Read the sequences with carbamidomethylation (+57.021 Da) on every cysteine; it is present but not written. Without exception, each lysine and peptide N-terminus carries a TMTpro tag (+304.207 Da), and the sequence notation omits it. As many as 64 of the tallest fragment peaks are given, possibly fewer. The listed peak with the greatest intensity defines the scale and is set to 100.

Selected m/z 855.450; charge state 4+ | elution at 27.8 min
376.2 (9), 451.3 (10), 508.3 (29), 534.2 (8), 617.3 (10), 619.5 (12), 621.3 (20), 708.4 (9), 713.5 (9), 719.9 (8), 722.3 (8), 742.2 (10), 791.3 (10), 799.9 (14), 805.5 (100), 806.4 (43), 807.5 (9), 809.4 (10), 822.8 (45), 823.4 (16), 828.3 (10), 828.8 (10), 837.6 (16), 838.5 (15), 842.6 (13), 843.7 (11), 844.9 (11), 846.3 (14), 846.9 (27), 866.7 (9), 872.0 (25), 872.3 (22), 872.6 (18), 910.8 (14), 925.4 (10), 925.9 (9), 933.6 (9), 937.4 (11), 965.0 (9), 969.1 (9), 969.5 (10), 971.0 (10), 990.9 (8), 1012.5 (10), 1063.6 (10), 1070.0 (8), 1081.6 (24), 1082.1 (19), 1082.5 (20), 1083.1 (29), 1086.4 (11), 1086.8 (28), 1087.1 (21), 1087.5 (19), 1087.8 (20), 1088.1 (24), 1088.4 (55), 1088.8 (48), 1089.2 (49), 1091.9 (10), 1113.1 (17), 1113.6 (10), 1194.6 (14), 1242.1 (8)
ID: AASSTSQSGLSNSSHNCSNKPSIGK
Confidence: 99%
Could also be: none
Mods: only the fixed ones
Chemical formula: C122[13C]21H239N37[15N]6O50S
Calculated monoisotopic mass: 3417.7728 Da
Cleavages seen: 16 of 24
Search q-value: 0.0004
From protein: Hyccin (HYCC1, Q9BYI3)
Residues: 355-379
Species: Homo sapiens
Observed mass: 3417.771 Da
Matched peaks:
* 451.3 = y1
* 508.3 = y2
* 708.4 = y4
* 805.5 = y5
* 619.5 = y6^2
* 719.9 = y8^2
* 799.9 = y9^2
* 969.5 = y12^2
* 1012.5 = y13^2
* 1070.0 = y14^2
* 1113.1 = y15^2
* 1242.1 = y18^2
* 376.2 = b1
* 722.3 = b5
* 809.4 = b6
* 937.4 = b7
* 1081.6 = b9
* 1194.6 = b10
* 621.3 = b4 or y3
* 806.4 = y5 13C

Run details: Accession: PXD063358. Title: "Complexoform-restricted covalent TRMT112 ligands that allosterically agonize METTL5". Species of origin: Homo sapiens. Recorded for this sample: strain: Ramos; material: cells; extract: streptavidin enrichment of probe-labelled proteins (protein-directed ABPP); method: TMT multiplex, MS3, Orbitrap; multiplexed conditions: DMSO or competitors FWG-1A, FWG-1B, FWG-2A, FWG-2B (50 µM, 3 h) followed by alkyne probes FWG-3A, FWG-3B, FWG-4A, FWG-4B (10 µM, 1 h); fraction: 10. The digestion used trypsin. Acquired with CID fragmentation. Low-resolution MS/MS; allow 0.5 m/z on fragment masses.